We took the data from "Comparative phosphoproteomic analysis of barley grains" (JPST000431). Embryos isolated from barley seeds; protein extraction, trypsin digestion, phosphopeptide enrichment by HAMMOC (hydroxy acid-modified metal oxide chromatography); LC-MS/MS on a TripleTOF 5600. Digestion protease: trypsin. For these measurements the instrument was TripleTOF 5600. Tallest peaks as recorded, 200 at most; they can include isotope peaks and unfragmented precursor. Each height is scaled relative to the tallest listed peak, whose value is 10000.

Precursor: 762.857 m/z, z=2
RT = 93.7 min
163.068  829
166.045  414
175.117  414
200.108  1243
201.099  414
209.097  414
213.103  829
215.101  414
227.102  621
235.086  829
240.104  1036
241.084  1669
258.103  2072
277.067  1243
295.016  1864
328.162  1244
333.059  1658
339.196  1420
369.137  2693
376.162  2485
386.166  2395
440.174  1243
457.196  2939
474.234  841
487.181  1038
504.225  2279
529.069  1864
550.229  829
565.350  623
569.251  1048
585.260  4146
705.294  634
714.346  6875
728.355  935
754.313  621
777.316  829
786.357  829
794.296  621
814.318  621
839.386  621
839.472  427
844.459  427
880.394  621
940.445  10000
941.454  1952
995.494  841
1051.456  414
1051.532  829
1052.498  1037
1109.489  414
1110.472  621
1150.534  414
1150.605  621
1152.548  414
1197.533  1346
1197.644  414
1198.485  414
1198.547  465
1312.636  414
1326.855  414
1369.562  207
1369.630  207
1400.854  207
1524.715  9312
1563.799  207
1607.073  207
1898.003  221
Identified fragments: 376.162 y3 | 504.225 y4 | 714.346 y6 | 940.445 y8 | 1197.533 y10 | 328.162 b3 | 457.196 b4 | 585.260 b5 | 1312.636 b11 | 1369.630 b12 | 440.174 b4-NH3 | 386.166 int(QQE) | 728.355 int(PEPIQY) | 941.454 y8 13C
Call: AQQEQPEPIQYGH
Probability correct: 99%
Modified residues: none; Chemical formula: C66H97N19O23; Calculated monoisotopic mass: 1523.7005 Da; Bond coverage: 8 of 12; Peptide ends: one end was not made by the enzyme